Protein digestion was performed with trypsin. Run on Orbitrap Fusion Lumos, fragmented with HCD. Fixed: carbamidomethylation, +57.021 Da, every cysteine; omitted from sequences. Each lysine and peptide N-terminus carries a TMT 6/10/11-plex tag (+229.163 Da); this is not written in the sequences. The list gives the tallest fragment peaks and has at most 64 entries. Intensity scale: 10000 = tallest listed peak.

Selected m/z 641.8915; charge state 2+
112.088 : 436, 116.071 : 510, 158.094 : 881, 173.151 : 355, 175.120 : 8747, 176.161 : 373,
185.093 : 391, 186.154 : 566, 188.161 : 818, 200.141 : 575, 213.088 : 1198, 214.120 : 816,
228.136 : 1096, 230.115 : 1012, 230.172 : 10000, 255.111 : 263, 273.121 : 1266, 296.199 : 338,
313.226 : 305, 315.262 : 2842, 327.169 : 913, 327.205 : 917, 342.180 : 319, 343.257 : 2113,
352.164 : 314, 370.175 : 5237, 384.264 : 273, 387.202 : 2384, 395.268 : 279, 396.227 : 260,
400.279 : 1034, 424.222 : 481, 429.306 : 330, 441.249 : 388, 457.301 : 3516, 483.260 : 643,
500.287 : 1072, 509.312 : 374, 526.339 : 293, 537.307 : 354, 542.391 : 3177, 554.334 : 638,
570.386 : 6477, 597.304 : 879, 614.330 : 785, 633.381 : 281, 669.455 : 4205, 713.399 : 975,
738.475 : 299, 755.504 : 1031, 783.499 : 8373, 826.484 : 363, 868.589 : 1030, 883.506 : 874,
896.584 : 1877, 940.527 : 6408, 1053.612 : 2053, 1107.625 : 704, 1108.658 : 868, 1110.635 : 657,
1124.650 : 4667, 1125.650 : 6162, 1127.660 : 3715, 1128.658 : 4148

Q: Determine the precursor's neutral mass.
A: 1281.768 Da = 2 × (m/z − 1.00728).

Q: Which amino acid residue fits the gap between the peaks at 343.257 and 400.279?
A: Gap of 57.022 observed, consistent with residue mass 57.021 for glycine (G).

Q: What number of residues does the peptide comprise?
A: Peptide length = 10 residues.

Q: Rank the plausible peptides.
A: IGGIVNLPDR
Assignment confidence: 0.99
Runners-up: -

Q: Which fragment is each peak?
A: 112.088 -> Imm-R-17, 158.094 -> y1-17, 175.120 -> y1, 185.093 -> int PD-28, 200.141 -> int NL-28, 213.088 -> int PD, 214.120 -> int VN, 228.136 -> int NL, 230.172 -> tag ion, 273.121 -> y2-17, 315.262 -> a1, 327.205 -> int IVN, 343.257 -> b1, 370.175 -> y3-17, 387.202 -> y3, 400.279 -> b2, 429.306 -> a3, 457.301 -> b3, 483.260 -> y4-17, 500.287 -> y4, 542.391 -> a4, 570.386 -> b4, 597.304 -> y5-17, 614.330 -> y5, 633.381 -> prec-17(2+), 669.455 -> b5, 713.399 -> y6, 755.504 -> a6, 783.499 -> b6, 826.484 -> y7, 868.589 -> a7, 883.506 -> y8, 896.584 -> b7, 940.527 -> y9, 1108.658 -> b9

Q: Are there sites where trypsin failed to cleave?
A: No site was missed.

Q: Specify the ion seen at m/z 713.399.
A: Ion: y6. m/z: 713.399. Corresponds to the last 6 residues (VNLPDR), charge 1+.

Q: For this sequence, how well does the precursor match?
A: The calculated m/z equals 641.8877; accordingly, the error equals +6.0 ppm.

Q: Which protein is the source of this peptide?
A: CheW protein (Dhaf_4120, B8FTN7), residues 119 to 128.